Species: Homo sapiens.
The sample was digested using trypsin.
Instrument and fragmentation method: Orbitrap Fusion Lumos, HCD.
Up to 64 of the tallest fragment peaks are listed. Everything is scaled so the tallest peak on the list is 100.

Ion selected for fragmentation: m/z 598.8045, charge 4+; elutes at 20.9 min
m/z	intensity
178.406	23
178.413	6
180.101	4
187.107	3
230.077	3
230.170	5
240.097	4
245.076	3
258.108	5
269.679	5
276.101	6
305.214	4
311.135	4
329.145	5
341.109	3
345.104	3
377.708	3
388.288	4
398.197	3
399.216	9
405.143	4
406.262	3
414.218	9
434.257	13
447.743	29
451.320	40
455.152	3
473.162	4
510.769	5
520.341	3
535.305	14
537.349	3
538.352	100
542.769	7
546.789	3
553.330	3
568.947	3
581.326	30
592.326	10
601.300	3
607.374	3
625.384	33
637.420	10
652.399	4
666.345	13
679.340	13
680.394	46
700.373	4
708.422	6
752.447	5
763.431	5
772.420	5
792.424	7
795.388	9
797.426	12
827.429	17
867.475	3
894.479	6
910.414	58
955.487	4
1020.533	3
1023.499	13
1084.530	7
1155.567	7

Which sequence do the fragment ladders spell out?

The precursor ion (m/z 598.8045, charge 4+) has a neutral mass of 2391.189 Da.

y-ion series, C-terminus onward, starting at 19.018 (water plus a proton):
y1 451.320: +432.302 = K(+304.21)
y2 538.352: +87.032 = S
y3 637.420: +99.068 = V
y4 752.447: +115.027 = D
y5 867.475: +115.028 = D
Between the last y ion and the whole peptide (MH+): 1524.72 = a gap (residues unknown)

The b ladder begins at 1.007 (a proton) and is read from the N-terminus:
b1 434.257: +433.250 = E with the terminal +304.21
b2 581.326: +147.069 = F
b3 680.394: +99.068 = V
b4 827.429: +147.035 = M(+15.99)
b5 955.487: +128.058 = Q
b6 1084.530: +129.043 = E
b7 1155.567: +71.037 = A

b 1155.567 plus y 867.475 differs from the neutral mass plus two protons by 370.16 = a gap (residues unknown)

These steps get as far as [TMTpro]-EFVM[Oxidation]QEA{370.16}DDVSK[TMTpro], leaving the gaps open.

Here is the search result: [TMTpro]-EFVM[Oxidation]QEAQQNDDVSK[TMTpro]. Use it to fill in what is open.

370.16 = QQN (calculated 370.160)
The whole peptide comes to 2391.187 Da, against 2391.189 measured.

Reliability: 99%
What each peak is:
m/z 451.320: y1
m/z 538.352: y2
m/z 269.679: y2^2
m/z 637.420: y3
m/z 752.447: y4
m/z 867.475: y5
m/z 434.257: b1
m/z 581.326: b2
m/z 680.394: b3
m/z 827.429: b4
m/z 955.487: b5
m/z 1084.530: b6
m/z 1155.567: b7
m/z 520.341: y2-H2O
m/z 763.431: b4-CH4SO
m/z 1020.533: b6-CH4SO
m/z 406.262: a1
m/z 553.330: a2
m/z 652.399: a3
m/z 187.107: int(VS)
m/z 230.077: int(ND)
m/z 240.097: int(QE-H2O)
m/z 258.108: int(QE)
m/z 276.101: int(M[Oxidation]Q)
m/z 311.135: int(QEA-H2O)
m/z 329.145: int(QEA)
m/z 345.104: int(NDD)
m/z 405.143: int(M[Oxidation]QE)
m/z 473.162: int(QNDD)
m/z 305.214: whole tag